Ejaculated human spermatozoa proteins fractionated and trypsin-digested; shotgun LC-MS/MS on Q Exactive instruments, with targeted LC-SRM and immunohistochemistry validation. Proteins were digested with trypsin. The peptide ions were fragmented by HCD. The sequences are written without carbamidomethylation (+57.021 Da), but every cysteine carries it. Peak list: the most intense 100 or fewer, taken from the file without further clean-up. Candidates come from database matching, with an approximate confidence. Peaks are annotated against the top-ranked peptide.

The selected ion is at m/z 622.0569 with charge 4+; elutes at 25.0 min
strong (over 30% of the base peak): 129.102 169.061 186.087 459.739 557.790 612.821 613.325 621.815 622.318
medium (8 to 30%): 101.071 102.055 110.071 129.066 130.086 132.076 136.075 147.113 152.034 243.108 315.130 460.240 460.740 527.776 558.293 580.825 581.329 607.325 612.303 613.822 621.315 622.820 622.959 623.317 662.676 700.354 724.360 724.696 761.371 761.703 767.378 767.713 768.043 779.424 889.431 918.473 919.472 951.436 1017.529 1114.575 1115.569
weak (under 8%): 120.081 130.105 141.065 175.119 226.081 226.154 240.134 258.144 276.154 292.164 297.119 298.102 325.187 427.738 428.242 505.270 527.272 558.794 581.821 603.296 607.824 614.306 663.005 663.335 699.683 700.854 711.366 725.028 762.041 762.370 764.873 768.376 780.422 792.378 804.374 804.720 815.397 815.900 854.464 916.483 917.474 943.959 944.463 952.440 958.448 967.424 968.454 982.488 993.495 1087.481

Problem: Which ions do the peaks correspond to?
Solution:
y1-H2O 129.10
b2 186.09
y9^2 557.79
b2-NH3 169.06
y1 147.11
y20^3 767.38
y20^3 iso1 767.71
y9^2 iso1 558.29
y10^2 607.33
y19^3 724.36
y9 1114.58
y12^2 700.35
y1-NH3 130.09
E immonium 102.06
y20^3 iso2 768.04
y8 1017.53
y19^3 iso1 724.70
b3 315.13
y7 889.43
y17^3 662.68
y9 iso1 1115.57
Q immonium 101.07
y14^2 iso1 815.90
y20^3 iso3 768.38
y2-H2O 258.14
y19^3 iso2 725.03
y14^2 815.40
y17^3 iso2 663.34
y1-H2O iso1 130.11
y12^2 iso1 700.85
y9^2 iso2 558.79
y5-H2O 614.31
y17^3 iso1 663.01
y13^2 764.87
b3-NH3 298.10
y2 276.15
y16^2 iso1 944.46
b3-H2O 297.12
y16^2 943.96
PKEQEV internal 711.37
y10^2 iso1 607.82
y17^2 993.50

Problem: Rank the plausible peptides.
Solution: GQEGQVEKTEADVPKEQEVQEK
Confidence: almost certain
Next best: none

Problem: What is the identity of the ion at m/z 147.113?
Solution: The peak at m/z 147.113 comes from y1, that is, the last residue (K), charge 1+.

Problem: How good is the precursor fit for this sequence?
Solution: Error +0.2 ppm vs. calculated m/z 622.0568.

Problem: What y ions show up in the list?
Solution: y1, y2, y7, y8, y9, y10, y12, y13, y14, y16, y17, y19 and y20.